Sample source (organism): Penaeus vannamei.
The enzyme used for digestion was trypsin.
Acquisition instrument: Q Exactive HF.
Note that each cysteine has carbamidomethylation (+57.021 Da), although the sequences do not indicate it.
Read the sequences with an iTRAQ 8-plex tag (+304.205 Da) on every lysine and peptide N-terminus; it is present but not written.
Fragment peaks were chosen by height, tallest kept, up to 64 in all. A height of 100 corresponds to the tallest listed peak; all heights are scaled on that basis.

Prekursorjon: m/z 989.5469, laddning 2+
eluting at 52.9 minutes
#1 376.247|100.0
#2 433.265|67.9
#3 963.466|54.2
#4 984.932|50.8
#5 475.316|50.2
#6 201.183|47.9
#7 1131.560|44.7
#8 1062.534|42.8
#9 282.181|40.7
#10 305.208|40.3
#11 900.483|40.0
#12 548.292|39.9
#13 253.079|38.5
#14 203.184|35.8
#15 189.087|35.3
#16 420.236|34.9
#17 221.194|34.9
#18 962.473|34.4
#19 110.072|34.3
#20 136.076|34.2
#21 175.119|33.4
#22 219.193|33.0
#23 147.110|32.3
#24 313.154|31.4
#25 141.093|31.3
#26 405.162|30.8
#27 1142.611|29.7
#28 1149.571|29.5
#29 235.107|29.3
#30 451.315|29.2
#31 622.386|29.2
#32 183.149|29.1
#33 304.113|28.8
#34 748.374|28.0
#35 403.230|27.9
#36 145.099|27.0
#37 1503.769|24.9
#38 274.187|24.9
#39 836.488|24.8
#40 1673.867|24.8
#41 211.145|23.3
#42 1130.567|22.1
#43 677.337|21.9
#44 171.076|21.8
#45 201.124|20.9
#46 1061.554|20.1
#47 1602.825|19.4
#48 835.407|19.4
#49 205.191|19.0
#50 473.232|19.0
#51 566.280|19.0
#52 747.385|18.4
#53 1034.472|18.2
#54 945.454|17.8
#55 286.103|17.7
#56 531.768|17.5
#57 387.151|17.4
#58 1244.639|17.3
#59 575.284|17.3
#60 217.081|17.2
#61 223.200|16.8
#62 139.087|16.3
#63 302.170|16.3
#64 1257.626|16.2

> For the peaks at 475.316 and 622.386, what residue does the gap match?
Delta = 147.070; match: phenylalanine (F) (residue mass 147.068).

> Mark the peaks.
y1 (175.119); y2 (274.187); b1 (376.247); y3 (403.230); b2 (475.316); b3 (622.386); b5 (836.488); y8 (900.483); y10 (1142.611); y11 (1257.626); y13 (1503.769); y14 (1602.825)

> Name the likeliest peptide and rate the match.
- AVFVDLEPSVVDEVR - 0.99

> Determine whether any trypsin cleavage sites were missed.
It has none.

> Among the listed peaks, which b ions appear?
b1, b2, b3 and b5.

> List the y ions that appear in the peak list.
y1, y2, y3, y8, y10, y11, y13 and y14.

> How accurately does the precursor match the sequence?
Error in ppm: +3.4 (calculated m/z 989.5436).